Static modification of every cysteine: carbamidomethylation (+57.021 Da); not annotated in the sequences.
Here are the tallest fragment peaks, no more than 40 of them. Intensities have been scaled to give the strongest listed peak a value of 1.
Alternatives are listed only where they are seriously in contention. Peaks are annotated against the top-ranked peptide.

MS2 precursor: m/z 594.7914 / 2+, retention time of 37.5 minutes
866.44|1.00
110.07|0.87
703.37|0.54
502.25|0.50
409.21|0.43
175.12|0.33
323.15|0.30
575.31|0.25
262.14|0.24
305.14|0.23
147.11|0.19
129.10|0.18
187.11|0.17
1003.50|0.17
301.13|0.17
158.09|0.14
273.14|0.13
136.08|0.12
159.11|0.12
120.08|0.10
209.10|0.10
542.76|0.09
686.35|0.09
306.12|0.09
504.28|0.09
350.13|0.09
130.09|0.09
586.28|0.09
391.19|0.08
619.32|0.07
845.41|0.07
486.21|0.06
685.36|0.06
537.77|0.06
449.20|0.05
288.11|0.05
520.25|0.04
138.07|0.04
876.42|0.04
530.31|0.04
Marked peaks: {"175.12": "y1 +R", "391.19": "y3 +TD", "504.28": "y4 +L", "575.31": "y5 +A", "703.37": "y6 +Q", "866.44": "y7 +Y", "1003.50": "y8 +H", "502.25": "y8^2", "537.77": "y9^2 +A", "323.15": "b3 +NAH", "486.21": "b4 +Y", "685.36": "y6-18", "686.35": "y6-17", "305.14": "b3-18", "306.12": "b3-17", "158.09": "a2", "586.28": "prec-17^2", "209.10": "int. AH", "273.14": "int. HY-28", "301.13": "int. HY", "110.07": "imm H", "136.08": "imm Y"}
First choice: NAHYQALTDR
Assignment confidence: 99%
Close rivals: none close
Residues the ladder does not order: T8-D9

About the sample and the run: Protein cleavage by trypsin. Which instrument and fragmentation? Orbitrap Exploris 480 and HCD.